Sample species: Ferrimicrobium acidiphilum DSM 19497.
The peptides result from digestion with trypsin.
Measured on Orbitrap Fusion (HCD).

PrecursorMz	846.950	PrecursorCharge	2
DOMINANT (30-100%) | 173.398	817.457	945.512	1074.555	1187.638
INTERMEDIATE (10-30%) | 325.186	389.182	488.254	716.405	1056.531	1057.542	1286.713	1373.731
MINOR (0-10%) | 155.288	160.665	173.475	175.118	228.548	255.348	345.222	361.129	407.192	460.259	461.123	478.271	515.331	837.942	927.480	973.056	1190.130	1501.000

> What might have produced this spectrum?
VGYSVLEQTNSGIGLR, probability 99%

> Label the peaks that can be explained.
175.118: y1, 345.222: y3, 389.182: b4-18, 407.192: b4, 488.254: b5-18, 515.331: y5, 716.405: y7, 817.457: y8, 837.942: precursor-18^2, 945.512: y9, 1074.555: y10, 1187.638: y11, 1286.713: y12, 1373.731: y13

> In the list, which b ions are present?
b4.

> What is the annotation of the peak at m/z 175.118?
At m/z 175.118 the ion is y1, which denotes the last residue (R), charge 1+.

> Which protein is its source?
Crossover junction endodeoxyribonuclease RuvC (ruvC, A0A0D8FXM8), residues 14 to 29.